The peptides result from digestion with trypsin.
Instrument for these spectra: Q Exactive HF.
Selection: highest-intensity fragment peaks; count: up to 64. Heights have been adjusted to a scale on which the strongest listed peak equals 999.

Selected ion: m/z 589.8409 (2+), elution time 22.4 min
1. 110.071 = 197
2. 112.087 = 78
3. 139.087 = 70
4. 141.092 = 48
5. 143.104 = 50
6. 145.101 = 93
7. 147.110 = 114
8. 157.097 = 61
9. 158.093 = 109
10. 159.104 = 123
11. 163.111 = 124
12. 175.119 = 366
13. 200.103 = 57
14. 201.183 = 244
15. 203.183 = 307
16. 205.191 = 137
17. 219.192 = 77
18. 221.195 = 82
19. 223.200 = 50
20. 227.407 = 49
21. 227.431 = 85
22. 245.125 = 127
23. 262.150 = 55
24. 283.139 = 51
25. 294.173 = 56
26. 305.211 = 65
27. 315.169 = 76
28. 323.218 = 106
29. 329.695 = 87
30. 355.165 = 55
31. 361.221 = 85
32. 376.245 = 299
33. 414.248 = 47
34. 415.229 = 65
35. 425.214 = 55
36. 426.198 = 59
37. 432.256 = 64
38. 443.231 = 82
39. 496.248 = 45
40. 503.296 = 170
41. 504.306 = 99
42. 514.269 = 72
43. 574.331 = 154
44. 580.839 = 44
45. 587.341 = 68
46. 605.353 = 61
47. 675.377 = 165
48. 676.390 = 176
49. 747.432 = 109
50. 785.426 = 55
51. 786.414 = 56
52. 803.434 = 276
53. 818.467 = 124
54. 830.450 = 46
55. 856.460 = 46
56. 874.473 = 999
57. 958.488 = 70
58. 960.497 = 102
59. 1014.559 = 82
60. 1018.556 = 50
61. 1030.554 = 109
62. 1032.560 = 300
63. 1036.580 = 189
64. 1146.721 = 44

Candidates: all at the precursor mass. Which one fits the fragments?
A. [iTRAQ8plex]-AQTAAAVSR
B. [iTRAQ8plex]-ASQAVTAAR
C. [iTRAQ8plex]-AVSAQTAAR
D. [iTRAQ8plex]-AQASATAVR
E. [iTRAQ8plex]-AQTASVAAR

[iTRAQ8plex]-AQTAAAVSR, labeled A.

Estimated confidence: near certain, 99%
Identified fragments:
- immonium R-NH3, 112.087
- y1-NH3, 158.093
- y1, 175.119
- y2-NH3, 245.125
- y2, 262.150
- tag ion, 305.211
- y3, 361.221
- b1, 376.245
- y4-H2O, 414.248
- y4-NH3, 415.229
- y4, 432.256
- y5, 503.296
- b2, 504.306
- y6, 574.331
- precursor-H2O++, 580.839
- b3-H2O, 587.341
- b3, 605.353
- y7, 675.377
- b4, 676.390
- b5, 747.432
- y8-H2O, 785.426
- y8-NH3, 786.414
- y8, 803.434
- b6, 818.467